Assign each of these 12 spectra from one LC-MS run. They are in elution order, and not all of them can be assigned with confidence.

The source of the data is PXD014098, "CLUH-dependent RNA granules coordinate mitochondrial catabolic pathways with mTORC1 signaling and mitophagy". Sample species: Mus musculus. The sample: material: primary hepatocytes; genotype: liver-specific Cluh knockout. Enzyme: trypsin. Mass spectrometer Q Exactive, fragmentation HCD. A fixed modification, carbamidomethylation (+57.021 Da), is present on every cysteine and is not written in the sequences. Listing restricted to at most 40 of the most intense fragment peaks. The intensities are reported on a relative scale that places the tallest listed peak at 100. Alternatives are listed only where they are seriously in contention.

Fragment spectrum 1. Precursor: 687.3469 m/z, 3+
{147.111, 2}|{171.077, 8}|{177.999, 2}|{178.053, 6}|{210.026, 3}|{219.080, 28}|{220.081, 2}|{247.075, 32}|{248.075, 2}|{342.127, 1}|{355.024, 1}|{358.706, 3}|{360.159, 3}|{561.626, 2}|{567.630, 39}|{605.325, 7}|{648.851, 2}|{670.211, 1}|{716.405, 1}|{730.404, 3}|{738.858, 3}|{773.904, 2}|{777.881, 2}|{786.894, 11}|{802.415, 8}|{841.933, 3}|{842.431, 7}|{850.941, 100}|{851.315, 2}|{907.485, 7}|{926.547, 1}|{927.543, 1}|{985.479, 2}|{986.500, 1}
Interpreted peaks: 850.941 [y16++] | 567.630 [y16+++] | 247.075 [b2] | 219.080 [a2] | 802.415 [y15++] | 907.485 [y17++] | 842.431 [y16-NH3++] | 605.325 [y17+++] | 841.933 [y16-H2O++] | 360.159 [b3] | 358.706 [y7++] | 773.904 [y14++] | 648.851 [y12++] | 147.111 [y1] | 716.405 [y7]
Potential peptides: {"DMLPGSYPRTPEERAAAAK": "very likely"}
Chemical formula: C88H142N26O29S | Precursor mass error: +1.6 ppm | Intensity explained: 81% | Cleavages seen: 7 of 18 | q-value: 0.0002

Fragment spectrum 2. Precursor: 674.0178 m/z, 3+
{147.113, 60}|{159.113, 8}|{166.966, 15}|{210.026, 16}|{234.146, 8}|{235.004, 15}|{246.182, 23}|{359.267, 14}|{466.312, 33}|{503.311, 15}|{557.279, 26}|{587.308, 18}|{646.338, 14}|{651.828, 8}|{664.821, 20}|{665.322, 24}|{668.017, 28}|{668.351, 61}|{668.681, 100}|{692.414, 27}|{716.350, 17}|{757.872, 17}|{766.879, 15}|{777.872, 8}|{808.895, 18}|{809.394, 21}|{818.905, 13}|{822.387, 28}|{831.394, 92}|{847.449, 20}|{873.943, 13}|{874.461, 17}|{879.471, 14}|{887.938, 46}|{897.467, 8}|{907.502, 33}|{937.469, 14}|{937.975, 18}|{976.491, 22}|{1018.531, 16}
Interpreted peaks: 668.681 [precursor-NH3+++ M+1] | 831.394 [b15++] | 668.351 [precursor-NH3+++] | 147.113 [y1] | 887.938 [b16++] | 907.502 [b9] | 466.312 [b4] | 822.387 [b15-H2O++] | 668.017 [precursor-H2O+++] | 692.414 [b6] | 557.279 [y9++] | 665.322 [y12++ M+1] | 246.182 [y2] | 976.491 [y8] | 847.449 [y7] | 664.821 [y12++] | 587.308 [b11++] | 937.975 [b17++ M+1] | 716.350 [b13++] | 757.872 [b14-H2O++] | 766.879 [b14++] | 937.469 [b17++] | 359.267 [y3] | 777.872 [y14++] | 651.828 [b12++]
Potential peptides: {"RLPVPEAGSHEEETELVK": "near certain"}
Chemical formula: C87H142N24O31 | Precursor mass error: +2.1 ppm | Intensity explained: 79% | Cleavages seen: 11 of 17 | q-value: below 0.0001 | Protein: Torsin-1A-interacting protein 2 (Tor1aip2, Q8BYU6) | Protein's organism: Mus musculus

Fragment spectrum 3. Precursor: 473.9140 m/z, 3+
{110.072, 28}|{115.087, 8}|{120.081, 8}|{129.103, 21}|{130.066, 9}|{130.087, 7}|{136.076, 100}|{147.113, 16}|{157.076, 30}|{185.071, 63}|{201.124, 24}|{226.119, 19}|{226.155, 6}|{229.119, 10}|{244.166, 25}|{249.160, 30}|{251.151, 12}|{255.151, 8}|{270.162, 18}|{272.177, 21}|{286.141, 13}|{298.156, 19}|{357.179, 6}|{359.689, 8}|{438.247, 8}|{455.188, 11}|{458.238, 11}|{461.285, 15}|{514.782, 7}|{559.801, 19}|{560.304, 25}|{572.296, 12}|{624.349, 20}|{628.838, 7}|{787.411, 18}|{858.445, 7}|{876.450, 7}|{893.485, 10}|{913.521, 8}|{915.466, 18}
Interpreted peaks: 136.076 [immonium Y] | 249.160 [a2] | 129.103 [y1-H2O] | 624.349 [y5] | 787.411 [y6] | 915.466 [y8] | 147.113 [y1] | 461.285 [y4] | 286.141 [DLG internal] | 572.296 [y10++] | 458.238 [y8++] | 858.445 [y7] | 130.087 [y1-NH3] | 514.782 [y9++] | 628.838 [y11++] | 357.179 [DLGA internal]
Potential peptides: {"YLDLGAYYSARK": "near certain"}
Chemical formula: C66H98N16O19 | Precursor mass error: +0.5 ppm | Intensity explained: 43% | Cleavages seen: 9 of 11 | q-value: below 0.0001 | Protein: NADH dehydrogenase [ubiquinone] 1 beta subcomplex subunit 10 (Ndufb10, Q9DCS9) | Protein's organism: Mus musculus

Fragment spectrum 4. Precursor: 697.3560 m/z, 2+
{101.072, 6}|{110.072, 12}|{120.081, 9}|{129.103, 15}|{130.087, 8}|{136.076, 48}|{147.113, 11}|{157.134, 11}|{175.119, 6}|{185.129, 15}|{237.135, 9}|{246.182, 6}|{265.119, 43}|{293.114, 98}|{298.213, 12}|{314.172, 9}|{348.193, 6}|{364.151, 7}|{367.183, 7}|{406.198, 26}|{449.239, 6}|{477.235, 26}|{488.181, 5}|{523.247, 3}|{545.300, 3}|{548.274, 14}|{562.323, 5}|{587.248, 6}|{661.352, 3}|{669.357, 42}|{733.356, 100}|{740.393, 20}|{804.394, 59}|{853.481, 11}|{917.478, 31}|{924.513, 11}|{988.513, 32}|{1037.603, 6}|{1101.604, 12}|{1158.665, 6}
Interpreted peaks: 733.356 [y7] | 293.114 [b2] | 804.394 [y8] | 136.076 [immonium Y] | 265.119 [a2] | 669.357 [y7-CH4SO] | 988.513 [y10] | 917.478 [y9] | 477.235 [b4] | 406.198 [b3] | 740.393 [b7-H2O] | 129.103 [y1-H2O] | 185.129 [IA internal] | 1101.604 [y11] | 298.213 [IAL internal] | 853.481 [y9-CH4SO] | 157.134 [IA-CO internal] | 924.513 [y10-CH4SO] | 147.113 [y1] | 314.172 [EIA internal] | 130.087 [y1-NH3] | 367.183 [y7++] | 1037.603 [y11-CH4SO] | 587.248 [PGM[+15.9949]GEV internal] | 449.239 [a4] | 246.182 [y2] | 488.181 [PGM[+15.9949]GE internal] | 661.352 [b6]
Potential peptides: {"YEIALAPGM[+15.9949]GEVK": "near certain"}
Chemical formula: C62H100N14O20S | Precursor mass error: +1.1 ppm | Intensity explained: 89% | Cleavages seen: 7 of 12 | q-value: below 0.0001 | Protein: Sterol 26-hydroxylase, mitochondrial (Cyp27a1, Q9DBG1) | Protein's organism: Mus musculus

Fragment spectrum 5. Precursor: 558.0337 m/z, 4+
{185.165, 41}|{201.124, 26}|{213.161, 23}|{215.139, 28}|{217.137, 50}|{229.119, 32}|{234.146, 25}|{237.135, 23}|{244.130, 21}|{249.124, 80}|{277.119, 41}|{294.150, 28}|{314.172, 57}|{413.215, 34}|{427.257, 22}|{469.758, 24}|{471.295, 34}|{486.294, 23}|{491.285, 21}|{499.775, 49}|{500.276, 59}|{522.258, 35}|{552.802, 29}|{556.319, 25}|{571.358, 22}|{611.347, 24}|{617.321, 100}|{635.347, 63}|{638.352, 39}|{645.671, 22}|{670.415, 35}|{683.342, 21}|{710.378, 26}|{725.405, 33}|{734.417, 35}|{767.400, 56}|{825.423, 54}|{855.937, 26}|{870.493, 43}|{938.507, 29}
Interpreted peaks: 249.124 [a2] | 277.119 [b2] | 471.295 [y4] | 725.405 [y12++] | 855.937 [y14++] | 611.347 [y10++]
Potential peptides: {"FEELNM[+15.9949]DLFRSTMKPVQK": "very likely"}
Chemical formula: C98H157N25O30S2 | Precursor mass error: +3.9 ppm | Intensity explained: 16% | Cleavages seen: 5 of 17 | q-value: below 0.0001 | Protein: Endoplasmic reticulum chaperone BiP (Hspa5, P20029) | Protein's organism: Mus musculus
Likely interfering peptide: GTGRIPDQLVILDM[+15.9949]K, 3+, precursor 557.98. Ions: 294.150 [y2] | 522.258 [y4] | 635.347 [y5] | 734.417 [y6] | 825.423 [b8] | 938.507 [b9]

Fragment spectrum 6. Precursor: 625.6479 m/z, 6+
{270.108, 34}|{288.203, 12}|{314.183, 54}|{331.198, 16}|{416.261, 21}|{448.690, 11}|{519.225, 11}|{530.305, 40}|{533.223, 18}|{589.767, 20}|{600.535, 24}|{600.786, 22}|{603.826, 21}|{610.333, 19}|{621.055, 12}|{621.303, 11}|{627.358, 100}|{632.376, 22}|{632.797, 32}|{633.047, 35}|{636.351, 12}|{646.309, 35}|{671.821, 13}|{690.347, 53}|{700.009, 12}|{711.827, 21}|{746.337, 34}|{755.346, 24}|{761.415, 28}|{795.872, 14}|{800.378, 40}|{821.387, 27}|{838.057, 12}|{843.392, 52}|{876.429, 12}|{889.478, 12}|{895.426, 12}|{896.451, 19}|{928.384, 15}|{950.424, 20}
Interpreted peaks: 627.358 [y5] | 314.183 [y5++] | 530.305 [y4] | 270.108 [GPD internal] | 416.261 [y3] | 610.333 [y5-NH3] | 896.451 [y8] | 288.203 [y2] | 636.351 [PSVSHK internal]
Potential peptides: {"ILPSVSHKPFESIDQGHVTHNWDEVGPDPNQLR": "toss-up"}
Likely interfering peptide: YERDSNYHLLMSVQESLERK, 4+, precursor 625.06. Ions: 632.376 [y5] | 761.415 [y6] | 889.478 [y7] | 928.384 [b7]

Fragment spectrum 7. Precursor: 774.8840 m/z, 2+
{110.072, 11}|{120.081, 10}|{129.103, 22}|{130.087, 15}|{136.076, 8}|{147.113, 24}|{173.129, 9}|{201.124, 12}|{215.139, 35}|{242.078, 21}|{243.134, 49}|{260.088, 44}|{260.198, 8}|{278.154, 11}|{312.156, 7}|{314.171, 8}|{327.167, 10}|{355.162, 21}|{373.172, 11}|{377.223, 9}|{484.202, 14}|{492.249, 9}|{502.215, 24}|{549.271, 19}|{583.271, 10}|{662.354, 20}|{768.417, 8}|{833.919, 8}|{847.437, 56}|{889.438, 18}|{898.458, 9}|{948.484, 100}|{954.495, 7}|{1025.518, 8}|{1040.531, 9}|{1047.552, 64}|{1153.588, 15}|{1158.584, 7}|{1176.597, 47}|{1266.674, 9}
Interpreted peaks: 948.484 [y9] | 1047.552 [y10] | 847.437 [y8] | 243.134 [LE internal] | 1176.597 [y11] | 260.088 [b3] | 215.139 [LE-CO internal] | 147.113 [y1] | 502.215 [b5] | 129.103 [y1-H2O] | 355.162 [b4-H2O] | 242.078 [b3-H2O] | 662.354 [y6] | 549.271 [y5] | 130.087 [y1-NH3] | 484.202 [b5-H2O] | 201.124 [SL internal] | 373.172 [b4] | 278.154 [y2] | 583.271 [b6-H2O] | 377.223 [y3] | 492.249 [y4] | 173.129 [SL-CO internal] | 1158.584 [y11-H2O]
Potential peptides: {"DGSLEVTGQLGDVMK": "near certain"}
Chemical formula: C64H109N17O25S | Precursor mass error: +2.1 ppm | Intensity explained: 81% | Cleavages seen: 11 of 14 | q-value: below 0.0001 | Protein: Lon protease homolog, mitochondrial (Lonp1, Q8CGK3) | Protein's organism: Mus musculus

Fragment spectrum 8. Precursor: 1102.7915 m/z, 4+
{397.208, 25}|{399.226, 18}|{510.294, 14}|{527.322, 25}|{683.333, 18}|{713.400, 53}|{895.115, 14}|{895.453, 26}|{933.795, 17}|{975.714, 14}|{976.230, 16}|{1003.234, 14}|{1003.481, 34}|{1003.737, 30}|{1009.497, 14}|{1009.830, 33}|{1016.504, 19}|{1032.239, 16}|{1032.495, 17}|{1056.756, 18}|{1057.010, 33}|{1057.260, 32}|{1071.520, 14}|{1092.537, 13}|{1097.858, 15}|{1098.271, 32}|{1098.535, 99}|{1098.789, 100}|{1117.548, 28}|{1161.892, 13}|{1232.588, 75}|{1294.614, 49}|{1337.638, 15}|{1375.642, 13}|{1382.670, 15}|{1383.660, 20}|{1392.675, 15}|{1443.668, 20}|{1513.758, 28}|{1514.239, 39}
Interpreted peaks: 1098.789 [precursor-NH3++++ M+1] | 1098.535 [precursor-NH3++++] | 1232.588 [y31+++] | 713.400 [b6] | 1294.614 [y32+++] | 1057.010 [y35++++ M+1] | 1009.830 [b26+++ M+1] | 1057.260 [y35++++ M+2] | 1513.758 [b26++] | 1117.548 [y9] | 895.453 [b23+++ M+1] | 527.322 [b5] | 397.208 [y3] | 1016.504 [y8] | 683.333 [y11-NH3++] | 399.226 [b4] | 1056.756 [y35++++] | 1097.858 [b28+++] | 1382.670 [y11] | 1009.497 [b26+++] | 510.294 [y4] | 895.115 [b23+++] | 1161.892 [y29+++] | 1375.642 [y34+++]
Potential peptides: {"ALVDKWPDFNTVVVRPREQEMGDDLDQHTNTYQIYSK": "very likely"}
Chemical formula: C194H295N53O63S | Precursor mass error: +3.2 ppm | Intensity explained: 70% | Cleavages seen: 12 of 36 | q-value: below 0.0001 | Protein: Glycine N-acyltransferase-like protein (Gm4952, Q5FW57) | Protein's organism: Mus musculus

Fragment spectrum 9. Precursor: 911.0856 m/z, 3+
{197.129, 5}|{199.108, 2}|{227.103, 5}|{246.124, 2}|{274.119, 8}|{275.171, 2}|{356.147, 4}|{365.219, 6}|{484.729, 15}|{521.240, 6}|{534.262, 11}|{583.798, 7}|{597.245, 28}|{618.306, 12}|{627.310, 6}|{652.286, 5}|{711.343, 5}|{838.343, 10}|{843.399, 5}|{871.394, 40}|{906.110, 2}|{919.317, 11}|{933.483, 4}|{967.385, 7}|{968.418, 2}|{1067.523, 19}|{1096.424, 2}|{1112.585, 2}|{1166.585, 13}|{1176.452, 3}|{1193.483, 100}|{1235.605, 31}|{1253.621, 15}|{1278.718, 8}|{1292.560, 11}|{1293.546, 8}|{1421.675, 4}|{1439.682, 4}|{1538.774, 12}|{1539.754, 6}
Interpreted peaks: 1193.483 [y10] | 871.394 [b8] | 1235.605 [b12-H2O] | 597.245 [y10++] | 1067.523 [b10] | 484.729 [b9++] | 1253.621 [b12] | 1166.585 [b11] | 1538.774 [b14] | 618.306 [b12-H2O++] | 1292.560 [y11] | 534.262 [b10++] | 838.343 [y7] | 274.119 [SW internal] | 967.385 [y8] | 583.798 [b11++] | 627.310 [b12++] | 521.240 [y4] | 227.103 [PE internal] | 197.129 [PV internal] | 711.343 [b13-H2O++] | 652.286 [y5] | 843.399 [a8] | 1439.682 [b13] | 1421.675 [b13-H2O] | 356.147 [PEE internal] | 1176.452 [y10-NH3] | 199.108 [PE-CO internal] | 1096.424 [y9] | 275.171 [y2] | 246.124 [SW-CO internal]
Potential peptides: {"VAVHEDGYPVVSWVPEEGEMMDQK": "near certain"}
Chemical formula: C120H179N29O40S2 | Precursor mass error: +1.6 ppm | Intensity explained: 89% | Cleavages seen: 13 of 23 | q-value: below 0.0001 | Protein: Sodium- and chloride-dependent betaine transporter (Slc6a12, P31651) | Protein's organism: Mus musculus

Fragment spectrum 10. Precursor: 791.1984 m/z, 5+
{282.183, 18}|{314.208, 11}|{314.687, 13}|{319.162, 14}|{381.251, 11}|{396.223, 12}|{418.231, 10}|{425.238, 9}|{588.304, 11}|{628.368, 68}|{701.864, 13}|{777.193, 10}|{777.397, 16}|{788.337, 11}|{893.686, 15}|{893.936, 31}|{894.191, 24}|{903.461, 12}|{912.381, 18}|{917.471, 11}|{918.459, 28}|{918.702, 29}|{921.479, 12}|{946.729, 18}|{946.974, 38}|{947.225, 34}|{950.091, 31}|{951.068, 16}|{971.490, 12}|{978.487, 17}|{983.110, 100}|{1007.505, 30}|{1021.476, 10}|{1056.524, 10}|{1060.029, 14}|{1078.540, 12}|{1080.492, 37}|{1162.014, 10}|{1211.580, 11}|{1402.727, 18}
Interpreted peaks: 628.368 [y6] | 1007.505 [y9] | 1402.727 [y13] | 282.183 [b3] | 978.487 [y17++] | 319.162 [y3] | 1060.029 [y18++] | 314.687 [y6++] | 701.864 [y13++] | 1078.540 [y10] | 396.223 [y7++] | 917.471 [b17++] | 588.304 [b16+++] | 381.251 [b4] | 1211.580 [b21++] | 1056.524 [b19++] | 418.231 [y4] | 425.238 [PLVD internal]
Potential peptides: {"APLVLEQGLRGTHM[+15.9949]ENAYDFYKPNLASEYPLVDGK": "very likely"}
Chemical formula: C178H271N45O55S | Precursor mass error: +1.1 ppm | Intensity explained: 37% | Cleavages seen: 14 of 34 | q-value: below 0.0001 | Protein: Hydroxymethylglutaryl-CoA synthase, mitochondrial (Hmgcs2, P54869) | Protein's organism: Mus musculus

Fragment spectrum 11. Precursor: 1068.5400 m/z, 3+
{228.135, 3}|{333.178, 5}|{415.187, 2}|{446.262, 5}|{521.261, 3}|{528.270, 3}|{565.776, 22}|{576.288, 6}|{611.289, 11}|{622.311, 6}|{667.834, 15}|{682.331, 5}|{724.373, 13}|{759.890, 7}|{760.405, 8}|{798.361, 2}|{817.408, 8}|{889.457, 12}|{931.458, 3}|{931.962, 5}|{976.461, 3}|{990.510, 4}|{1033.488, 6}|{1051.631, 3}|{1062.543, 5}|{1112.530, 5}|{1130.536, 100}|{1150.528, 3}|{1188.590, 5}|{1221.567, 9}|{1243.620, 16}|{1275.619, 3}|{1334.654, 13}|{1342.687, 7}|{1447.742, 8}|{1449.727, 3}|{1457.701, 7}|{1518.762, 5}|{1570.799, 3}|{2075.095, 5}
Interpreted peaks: 1130.536 [y11] | 565.776 [y11++] | 1243.620 [y12] | 667.834 [b11++] | 724.373 [b12++] | 1334.654 [b11] | 889.457 [b7] | 611.289 [b10++] | 1221.567 [b10] | 1447.742 [b12] | 760.405 [b6] | 817.408 [b14++] | 1457.701 [y14] | 759.890 [b13++] | 1342.687 [y13] | 1033.488 [y10] | 576.288 [b4] | 622.311 [y12++] | 1112.530 [y11-H2O] | 333.178 [y3] | 931.962 [b16++ M+1] | 446.262 [y4] | 1062.543 [precursor-H2O+++] | 1518.762 [b13] | 990.510 [b8] | 976.461 [y9] | 931.458 [b16++] | 1150.528 [b9] | 1570.799 [y15]
Potential peptides: {"RYQQALETCALLADLDVLPGGDQTEIGEK": "near certain"}
Chemical formula: C137H223N37O49S | Precursor mass error: +5.2 ppm | Intensity explained: 90% | Cleavages seen: 18 of 28 | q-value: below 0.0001 | Protein: ATP-binding cassette sub-family C member 3 (Abcc3, B2RX12) | Protein's organism: Mus musculus

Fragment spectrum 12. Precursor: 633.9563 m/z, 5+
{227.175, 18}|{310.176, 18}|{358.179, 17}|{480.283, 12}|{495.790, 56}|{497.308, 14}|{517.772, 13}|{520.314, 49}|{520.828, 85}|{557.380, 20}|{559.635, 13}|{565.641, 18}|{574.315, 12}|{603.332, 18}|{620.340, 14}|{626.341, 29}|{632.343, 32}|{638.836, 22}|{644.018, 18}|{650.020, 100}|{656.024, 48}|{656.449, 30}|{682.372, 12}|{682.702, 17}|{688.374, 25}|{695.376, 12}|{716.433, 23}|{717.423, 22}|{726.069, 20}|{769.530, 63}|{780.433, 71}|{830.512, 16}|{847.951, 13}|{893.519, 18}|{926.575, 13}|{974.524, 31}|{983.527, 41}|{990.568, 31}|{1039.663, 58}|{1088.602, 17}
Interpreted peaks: 780.433 [y6] | 495.790 [y8++] | 520.314 [y4] | 656.024 [b18+++] | 983.527 [b18++] | 632.343 [b17+++] | 974.524 [b18-H2O++] | 990.568 [y8] | 688.374 [b19+++] | 716.433 [y6-CH4SO] | 638.836 [b11++] | 726.069 [b20+++] | 603.332 [b16+++] | 893.519 [y7] | 565.641 [b15+++] | 310.176 [y2] | 1088.602 [b20++] | 358.179 [PIM[+15.9949] internal] | 517.772 [b9++] | 926.575 [y8-CH4SO] | 847.951 [b15++] | 574.315 [b10++] | 695.376 [b12++]
Potential peptides: {"EALHERANLLEIAPHLSAPLPIM[+15.9949]LPLYK": "near certain"}
Chemical formula: C146H237N37O39S | Precursor mass error: +1.0 ppm | Intensity explained: 53% | Cleavages seen: 14 of 27 | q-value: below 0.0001 | Protein: Glycerol-3-phosphate dehydrogenase, mitochondrial (Gpd2, Q64521) | Protein's organism: Mus musculus
Likely interfering peptide: LLGNVLVVVLAR, 2+, precursor 633.42. Ions: 227.175 [b2] | 497.308 [b5] | 557.380 [y5] | 656.449 [y6] | 769.530 [y7] | 1039.663 [y10]